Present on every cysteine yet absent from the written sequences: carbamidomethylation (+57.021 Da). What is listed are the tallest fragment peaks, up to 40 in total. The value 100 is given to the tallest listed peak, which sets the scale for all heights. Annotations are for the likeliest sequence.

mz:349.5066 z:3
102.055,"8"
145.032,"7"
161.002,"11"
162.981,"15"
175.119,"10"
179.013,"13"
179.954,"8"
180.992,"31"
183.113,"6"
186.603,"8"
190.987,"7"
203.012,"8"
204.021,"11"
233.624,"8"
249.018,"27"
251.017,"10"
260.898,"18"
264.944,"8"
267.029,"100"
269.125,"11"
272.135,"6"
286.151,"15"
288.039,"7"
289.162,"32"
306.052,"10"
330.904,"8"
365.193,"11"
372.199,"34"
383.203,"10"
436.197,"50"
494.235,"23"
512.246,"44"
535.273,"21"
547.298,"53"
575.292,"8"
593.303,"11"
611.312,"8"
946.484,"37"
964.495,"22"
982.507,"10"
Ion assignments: 175.119 y1 | 289.162 y2 | 436.197 y3 | 286.151 b2 | 383.203 b3 | 512.246 b4 | 611.312 b5 | 272.135 y2-NH3 | 372.199 y3-CH4SO | 269.125 b2-NH3 | 365.193 b3-H2O | 494.235 b4-H2O | 593.303 b5-H2O | 102.055 a1
Call: ERPEVM(+15.99)NR, probability 99%
Modified residues: oxidation on M6 | Molecular formula: C41H71N15O15S | Cleavages seen: 6 of 7 | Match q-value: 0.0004

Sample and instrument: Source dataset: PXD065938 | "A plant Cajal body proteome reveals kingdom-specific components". This one is from Nicotiana benthamiana. Enzyme used for proteolysis: trypsin. These are deconvoluted peaks, so an ion of higher charge, the precursor included, can appear at its 1+ m/z.